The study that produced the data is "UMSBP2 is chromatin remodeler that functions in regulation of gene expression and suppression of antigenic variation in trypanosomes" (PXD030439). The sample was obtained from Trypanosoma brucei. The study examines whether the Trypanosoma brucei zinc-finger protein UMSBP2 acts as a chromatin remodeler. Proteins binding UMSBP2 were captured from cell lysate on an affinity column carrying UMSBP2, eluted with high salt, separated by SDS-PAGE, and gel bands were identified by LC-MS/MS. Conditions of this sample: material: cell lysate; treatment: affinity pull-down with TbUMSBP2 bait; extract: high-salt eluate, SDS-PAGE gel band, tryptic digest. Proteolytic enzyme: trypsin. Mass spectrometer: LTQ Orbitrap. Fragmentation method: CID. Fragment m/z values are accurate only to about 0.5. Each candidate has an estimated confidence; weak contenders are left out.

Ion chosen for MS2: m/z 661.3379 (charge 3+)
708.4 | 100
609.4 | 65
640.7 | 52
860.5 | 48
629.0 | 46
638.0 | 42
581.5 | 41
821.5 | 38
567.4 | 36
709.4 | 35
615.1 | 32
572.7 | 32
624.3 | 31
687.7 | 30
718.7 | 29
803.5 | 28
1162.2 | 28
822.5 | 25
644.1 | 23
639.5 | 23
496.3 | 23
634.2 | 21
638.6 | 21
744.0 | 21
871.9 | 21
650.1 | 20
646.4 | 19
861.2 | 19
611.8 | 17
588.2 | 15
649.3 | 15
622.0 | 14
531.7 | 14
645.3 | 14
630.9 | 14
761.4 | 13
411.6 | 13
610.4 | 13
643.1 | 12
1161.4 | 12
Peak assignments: 411.6 -> y7^2+; 496.3 -> y4; 531.7 -> b9^2+; 581.5 -> b10^2+; 609.4 -> y5; 610.4 -> y5 13C; 629.0 -> b11-H2O^2+; 638.0 -> b11^2+; 687.7 -> b12^2+; 708.4 -> y6; 709.4 -> y6 13C; 718.7 -> y12^2+; 744.0 -> b13^2+; 803.5 -> y14^2+ or y7-H2O; 821.5 -> y7; 822.5 -> y7 13C; 860.5 -> y15^2+; 1161.4 -> b10
Best match: FDNGIERDDVIVLM(+15.99)TTK (prob. 99%)
PTMs: oxidation on M14 | Elemental formula: C85H140N22O30S | Calculated mass: 1980.9826 Da | Intensity explained: 56% | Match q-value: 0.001 | Protein match: Centromere/microtubule binding protein cbf5, putative (Tb10.100.0060, Q38CM1) | Residues: 303-319 | Organism: Trypanosoma brucei | Precursor neutral mass: 1980.992 Da | Stretches of unproven order: F1-D2, N3-I5, E6-D9, M14-K17